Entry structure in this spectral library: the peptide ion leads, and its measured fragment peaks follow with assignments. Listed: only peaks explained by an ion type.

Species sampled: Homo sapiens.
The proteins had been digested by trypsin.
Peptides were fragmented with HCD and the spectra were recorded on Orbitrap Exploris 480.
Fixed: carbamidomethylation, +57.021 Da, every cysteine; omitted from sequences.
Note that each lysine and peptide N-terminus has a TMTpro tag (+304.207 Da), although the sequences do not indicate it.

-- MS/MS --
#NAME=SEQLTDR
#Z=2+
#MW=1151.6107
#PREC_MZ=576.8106
# Mass, rel_int, assignment
112.09, 7, immonium R-17
157.11, 4, y1-18
158.09, 13, y1-17
175.12, 100, y1
273.12, 8, y2-17
290.15, 5, y2
305.21, 26, tag ion
374.17, 8, y3-17
391.19, 3, y3
392.25, 5, b1
521.29, 13, b2
621.35, 4, a3
632.34, 17, y5
649.35, 25, b3
734.43, 3, a4
761.38, 4, y6
762.43, 11, b4
863.48, 5, b5
978.50, 13, b6
How sure: 99%

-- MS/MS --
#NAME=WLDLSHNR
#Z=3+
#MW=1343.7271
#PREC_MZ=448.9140
# Mass, rel_int, assignment
110.07, 100, immonium H
112.09, 10, immonium R-17
158.09, 12, y1-17
159.09, 30, immonium W
173.13, 4, internal LS-28
175.12, 56, y1
183.11, 3, internal LS-18
197.10, 7, internal SH-28
201.12, 17, internal LS
207.09, 8, internal SH-18
213.61, 34, y3^2
225.10, 41, internal SH
229.12, 10, internal LD
252.11, 11, internal HN
257.13, 13, y4^2
272.13, 22, y2-17
289.16, 40, y2
305.21, 43, tag ion
320.17, 4, internal LSH-18
321.13, 3, internal SHN-18
338.18, 4, internal LSH
339.14, 6, internal SHN
409.19, 14, y3-17
426.22, 40, y3
463.30, 54, a1
491.29, 100, b1
495.24, 6, y4-18
496.22, 11, y4-17
513.25, 82, y4
576.38, 4, a2
604.38, 17, b2
608.33, 5, y5-18
626.34, 34, y5
719.40, 57, b3
723.35, 3, y6-18
741.36, 25, y6
854.45, 9, y7
How sure: 99%